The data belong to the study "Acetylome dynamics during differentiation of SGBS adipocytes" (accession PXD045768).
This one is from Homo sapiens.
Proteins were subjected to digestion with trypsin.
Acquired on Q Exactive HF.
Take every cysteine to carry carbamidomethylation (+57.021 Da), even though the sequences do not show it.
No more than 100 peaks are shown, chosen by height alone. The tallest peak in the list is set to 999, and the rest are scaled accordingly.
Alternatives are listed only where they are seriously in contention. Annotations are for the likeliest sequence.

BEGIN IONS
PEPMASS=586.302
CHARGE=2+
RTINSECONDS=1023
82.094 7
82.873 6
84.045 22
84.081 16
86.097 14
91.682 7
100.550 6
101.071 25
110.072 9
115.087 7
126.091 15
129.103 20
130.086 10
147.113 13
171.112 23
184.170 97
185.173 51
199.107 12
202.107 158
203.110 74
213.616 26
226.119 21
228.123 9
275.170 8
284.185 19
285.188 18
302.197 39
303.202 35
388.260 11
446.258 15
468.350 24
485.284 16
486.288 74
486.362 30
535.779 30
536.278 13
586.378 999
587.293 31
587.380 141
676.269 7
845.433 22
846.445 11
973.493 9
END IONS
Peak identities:
y1 147.113
y2 275.170
y3 388.260
y7 845.433
y8 973.493
y9²⁺ 535.779
b2 199.107
y1-H2O 129.103
y1-NH3 130.086
a2 171.112
immonium E-H2O 84.045
immonium K-NH3 84.081
immonium L/I 86.097
immonium Q 101.071
y9²⁺ 13C 536.278
Plausible peptides: {"TPQAQEELQK": "99%"}
Formula: C49H82N14O19; Explained intensity: 11%; Backbone bonds with an ion: 6 of 9; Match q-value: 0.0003; Protein match: A-kinase anchor protein 12 (AKAP12, Q02952); Protein positions: 1760-1769; Order taken from the database: A4-E7